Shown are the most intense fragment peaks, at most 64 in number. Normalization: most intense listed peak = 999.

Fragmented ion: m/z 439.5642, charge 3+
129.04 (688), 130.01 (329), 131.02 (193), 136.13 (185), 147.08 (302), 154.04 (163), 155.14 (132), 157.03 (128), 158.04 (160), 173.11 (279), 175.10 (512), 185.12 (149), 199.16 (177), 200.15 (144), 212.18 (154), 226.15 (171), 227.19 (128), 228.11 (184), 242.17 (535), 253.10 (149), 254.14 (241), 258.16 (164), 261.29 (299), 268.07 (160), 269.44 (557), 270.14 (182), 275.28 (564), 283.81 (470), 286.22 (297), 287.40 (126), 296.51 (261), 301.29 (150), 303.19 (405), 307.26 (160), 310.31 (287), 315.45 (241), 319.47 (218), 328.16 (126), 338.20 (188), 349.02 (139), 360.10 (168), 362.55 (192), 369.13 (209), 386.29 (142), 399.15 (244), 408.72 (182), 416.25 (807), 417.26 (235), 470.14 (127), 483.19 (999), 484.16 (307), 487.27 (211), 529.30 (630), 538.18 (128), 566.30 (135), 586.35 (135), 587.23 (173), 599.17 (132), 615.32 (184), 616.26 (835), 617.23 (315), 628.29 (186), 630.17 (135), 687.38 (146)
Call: PRDNM[+15.9949]ASLIQR
Confidence: near certain, 99%
Mods: oxidation on M5 | Chemical formula: C53H93N19O18S | Calculated mass: 1315.6667 Da | Error: +3.1 ppm | Explained intensity: 40% | Backbone bonds with an ion: 9 of 10 | Taxon: Mus musculus
Marked peaks: 175.10 [y1]; 303.19 [y2]; 416.25 [y3]; 529.30 [y4]; 616.26 [y5]; 687.38 [y6]; 254.14 [b2]; 369.13 [b3]; 185.12 [b3++]; 483.19 [b4]; 242.17 [b4++]; 630.17 [b5]; 158.04 [y1-NH3]; 226.15 [a2]; 417.26 [y3 13C]; 484.16 [b4 13C]; 617.23 [y5 13C]

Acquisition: The sample was taken from Mus musculus. Instrument used: Orbitrap Fusion Lumos. The fragment scans are low resolution (about ±0.5 m/z).